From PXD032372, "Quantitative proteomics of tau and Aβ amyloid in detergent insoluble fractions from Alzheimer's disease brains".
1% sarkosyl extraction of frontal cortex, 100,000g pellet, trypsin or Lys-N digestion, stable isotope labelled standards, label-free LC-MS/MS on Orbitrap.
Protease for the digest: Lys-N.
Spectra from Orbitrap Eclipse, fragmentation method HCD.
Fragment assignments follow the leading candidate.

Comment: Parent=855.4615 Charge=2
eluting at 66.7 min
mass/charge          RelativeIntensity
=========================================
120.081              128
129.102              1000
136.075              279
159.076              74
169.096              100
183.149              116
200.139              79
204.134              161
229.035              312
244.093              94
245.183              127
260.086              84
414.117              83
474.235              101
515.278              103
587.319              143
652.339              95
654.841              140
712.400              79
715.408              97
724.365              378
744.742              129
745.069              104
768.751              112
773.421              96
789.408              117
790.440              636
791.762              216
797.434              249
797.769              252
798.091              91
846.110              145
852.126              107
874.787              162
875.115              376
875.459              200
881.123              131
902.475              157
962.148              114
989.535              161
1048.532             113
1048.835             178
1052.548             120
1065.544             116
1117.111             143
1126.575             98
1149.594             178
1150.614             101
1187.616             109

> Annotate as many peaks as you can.
136.075 -> Imm-Y, 200.139 -> b2, 245.183 -> y2, 515.278 -> b5, 652.339 -> b6, 724.365 -> b13-H2O(2+), 789.408 -> b7, 790.440 -> y7-H2O, 902.475 -> b8, 1048.532 -> b9-NH3, 1065.544 -> b9

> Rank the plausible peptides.
KALSDHHIYLEGTLL
Confidence: 99%
Other contenders: none